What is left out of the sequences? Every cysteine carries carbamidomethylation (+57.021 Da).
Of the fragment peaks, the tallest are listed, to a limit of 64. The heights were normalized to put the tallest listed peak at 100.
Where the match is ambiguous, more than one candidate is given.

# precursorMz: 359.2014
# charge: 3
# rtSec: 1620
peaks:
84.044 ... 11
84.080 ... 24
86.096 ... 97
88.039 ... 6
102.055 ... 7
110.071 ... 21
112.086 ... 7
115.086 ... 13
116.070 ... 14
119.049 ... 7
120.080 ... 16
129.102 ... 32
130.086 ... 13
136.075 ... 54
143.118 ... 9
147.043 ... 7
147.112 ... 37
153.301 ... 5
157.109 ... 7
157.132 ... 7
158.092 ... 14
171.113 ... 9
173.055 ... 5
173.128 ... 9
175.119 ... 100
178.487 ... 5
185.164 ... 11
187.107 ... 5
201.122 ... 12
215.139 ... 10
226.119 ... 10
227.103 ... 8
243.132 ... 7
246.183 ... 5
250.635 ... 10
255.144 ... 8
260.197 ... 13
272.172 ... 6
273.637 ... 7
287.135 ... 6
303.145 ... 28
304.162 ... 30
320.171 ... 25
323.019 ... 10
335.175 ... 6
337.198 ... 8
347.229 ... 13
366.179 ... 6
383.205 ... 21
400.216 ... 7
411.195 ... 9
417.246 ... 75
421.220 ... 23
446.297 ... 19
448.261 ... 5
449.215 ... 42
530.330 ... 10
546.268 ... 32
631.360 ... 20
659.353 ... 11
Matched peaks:
* 175.119 = y1
* 304.162 = y2
* 417.246 = y3
* 530.330 = y4
* 320.171 = b2
* 449.215 = b3
* 546.268 = b4
* 273.637 = b4^2
* 659.353 = b5
* 157.109 = y1-H2O
* 158.092 = y1-NH3
* 287.135 = y2-NH3
* 400.216 = y3-NH3
* 303.145 = b2-NH3
* 421.220 = a3
* 631.360 = a5
* 215.139 = internal-LE-CO
* 227.103 = internal-EP
* 243.132 = internal-LE
* 383.205 = internal-REP
* 84.044 = immonium E-H2O
* 86.096 = immonium L/I
* 102.055 = immonium E
* 112.086 = immonium R-NH3
* 136.075 = immonium Y
Proposed sequence: YREPLLER - very high
Precursor mass error: +0.2 ppm | Bond coverage: 6 of 7 | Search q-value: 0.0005 | Protein: ATP-dependent RNA helicase (TGME49_251480, S8EW15) | Location: 507-514 | Protein's organism: Toxoplasma gondii | Measured neutral mass: 1074.582 Da

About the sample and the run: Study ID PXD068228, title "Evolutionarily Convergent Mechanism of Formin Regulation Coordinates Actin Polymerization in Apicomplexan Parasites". The sample was prepared from Toxoplasma gondii ME49. Conditions of this sample: strain: ME49; extract: in-gel tryptic digest. The peptides result from digestion with trypsin. These spectra were measured on Orbitrap Eclipse.